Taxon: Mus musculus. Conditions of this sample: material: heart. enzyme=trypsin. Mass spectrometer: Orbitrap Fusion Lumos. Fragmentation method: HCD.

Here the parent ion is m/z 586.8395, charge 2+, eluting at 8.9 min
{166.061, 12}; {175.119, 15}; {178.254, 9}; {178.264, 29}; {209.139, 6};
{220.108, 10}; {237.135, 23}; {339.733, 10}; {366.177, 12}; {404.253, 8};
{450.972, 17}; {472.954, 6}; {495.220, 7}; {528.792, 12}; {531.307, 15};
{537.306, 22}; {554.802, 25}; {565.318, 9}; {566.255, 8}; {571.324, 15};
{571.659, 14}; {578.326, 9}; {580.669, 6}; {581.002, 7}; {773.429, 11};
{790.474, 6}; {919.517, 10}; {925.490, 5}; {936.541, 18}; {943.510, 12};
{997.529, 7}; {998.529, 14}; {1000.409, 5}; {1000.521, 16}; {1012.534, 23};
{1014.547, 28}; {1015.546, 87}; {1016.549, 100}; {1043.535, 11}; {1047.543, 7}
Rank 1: VHEEAK[TMTpro]R
Match confidence: 99%
Mods: a TMTpro tag on K6
Calculated monoisotopic mass: 1171.6634 Da
Error: +0.9 ppm
Explained intensity: 24%
Protein match: Laminin subunit gamma-1 (Lamc1, P02468)
Organism: Mus musculus
Measured neutral mass: 1171.664 Da
Order taken from the database: none
Peaks accounted for:
y1 175.12
a2 209.14
b2 237.14
b3 366.18
y4^2 404.25
b4 495.22
y6-NH3^2 528.79
y6^2 537.31
b5 566.26
precursor-NH3^2 578.33
y4-NH3 790.47
y5-NH3 919.52
y5 936.54